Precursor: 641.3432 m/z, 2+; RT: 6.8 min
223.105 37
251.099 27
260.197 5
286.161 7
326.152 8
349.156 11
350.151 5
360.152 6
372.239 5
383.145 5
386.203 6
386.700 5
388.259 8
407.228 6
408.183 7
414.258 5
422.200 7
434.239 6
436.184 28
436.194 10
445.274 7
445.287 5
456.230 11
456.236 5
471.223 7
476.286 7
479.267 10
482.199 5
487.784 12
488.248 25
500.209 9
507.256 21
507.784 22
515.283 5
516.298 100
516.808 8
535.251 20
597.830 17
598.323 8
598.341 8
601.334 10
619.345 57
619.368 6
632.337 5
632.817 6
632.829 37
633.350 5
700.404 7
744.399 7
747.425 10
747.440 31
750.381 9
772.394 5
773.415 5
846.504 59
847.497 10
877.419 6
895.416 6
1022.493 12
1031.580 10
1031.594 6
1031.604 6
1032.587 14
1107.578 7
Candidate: SYGQVKSSGQLK - 99%
Elemental formula: C55H92N16O19 | Precursor mass error: -0.5 ppm | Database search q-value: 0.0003 | Neutral mass: 1280.672 Da | Residues the ladder does not order: L11-K12
Ion assignments: y2 260.197, y3 388.259, y4 445.274, y6 619.345, y7 747.440, y8 846.504, y9++ 487.784, y10 1031.580, y10++ 516.298, y11++ 597.830, b2 251.099, b4 436.184, b5 535.251, b7 750.381, b10 1022.493, y5-NH3 515.283, y6-H2O 601.334, y9-NH3++ 479.267, y10-NH3++ 507.784, b9-NH3 877.419, a2 223.105, a5 507.256, precursor-H2O++ 632.337, precursor-NH3++ 632.829, SSGQ internal 360.152, SGQL internal 386.203

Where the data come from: The sample was taken from Mus musculus. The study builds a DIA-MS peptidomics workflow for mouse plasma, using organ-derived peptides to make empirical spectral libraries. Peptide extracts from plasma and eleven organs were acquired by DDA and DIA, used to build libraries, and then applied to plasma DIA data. The sample: material: muscle; extract: endogenous peptide extract. No digest: the peptides were measured without adding a protease. Tandem mass spectra were obtained on timsTOF HT.